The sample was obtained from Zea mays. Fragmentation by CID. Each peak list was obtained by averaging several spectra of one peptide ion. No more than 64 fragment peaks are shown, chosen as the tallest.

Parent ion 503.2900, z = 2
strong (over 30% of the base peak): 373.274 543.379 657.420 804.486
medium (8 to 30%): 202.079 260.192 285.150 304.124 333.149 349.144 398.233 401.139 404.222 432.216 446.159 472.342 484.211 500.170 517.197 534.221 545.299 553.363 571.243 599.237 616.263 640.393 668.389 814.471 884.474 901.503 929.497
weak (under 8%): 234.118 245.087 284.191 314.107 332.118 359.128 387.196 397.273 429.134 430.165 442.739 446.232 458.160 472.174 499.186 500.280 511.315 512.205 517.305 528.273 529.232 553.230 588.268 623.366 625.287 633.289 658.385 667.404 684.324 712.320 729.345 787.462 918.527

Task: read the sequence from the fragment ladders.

Precursor m/z 503.2900, charge 2+, neutral mass 1004.565 Da.

Start at 19.018 (water plus a proton) and follow the y series from the C-terminus:
y2 260.192: +241.174 = a gap consistent with K + L/I
y3 373.274: +113.082 = L/I
y4 472.342: +99.068 = V
y5 543.379: +71.037 = A
y6 657.420: +114.041 = N
y7 804.486: +147.066 = F
y8 918.527: +114.041 = N
Gap between the last y ion and the whole peptide (MH+): 87.05 = S

b-ion ladder, read starting at the N-terminus, from a single proton (1.007):
b2 202.079: +201.072 = a gap consistent with N + S
b3 349.144: +147.065 = F
b5 534.221: +185.077 = a gap consistent with A + N, or G + Q
b6 633.289: +99.068 = V
What remains between the final b ion and the whole peptide (MH+, less water)? 354.27 = unidentified residues

Sequence with mass gaps: SNFNAVL[241.174 Da]. L is written for L/I.

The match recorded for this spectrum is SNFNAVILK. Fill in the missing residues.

LK accounts for the 241.174 gap (calc. 241.179).
The whole peptide comes to 1004.565 Da, against 1004.565 measured.

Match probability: 99%
Peak assignments:
202.079 → b2
260.192 → y2
284.191 → int(AVI)
285.150 → int(NAV)
332.118 → b3-NH3
333.149 → int(FNA)
349.144 → b3
373.274 → y3
397.273 → int(AVIL)
398.233 → int(NAVI)
432.216 → int(FNAV)
446.159 → b4-NH3
472.342 → y4
517.197 → b5-NH3
534.221 → b5
543.379 → y5
616.263 → b6-NH3
633.289 → b6
640.393 → y6-NH3
657.420 → y6
729.345 → b7-NH3
787.462 → y7-NH3
804.486 → y7
901.503 → y8-NH3
918.527 → y8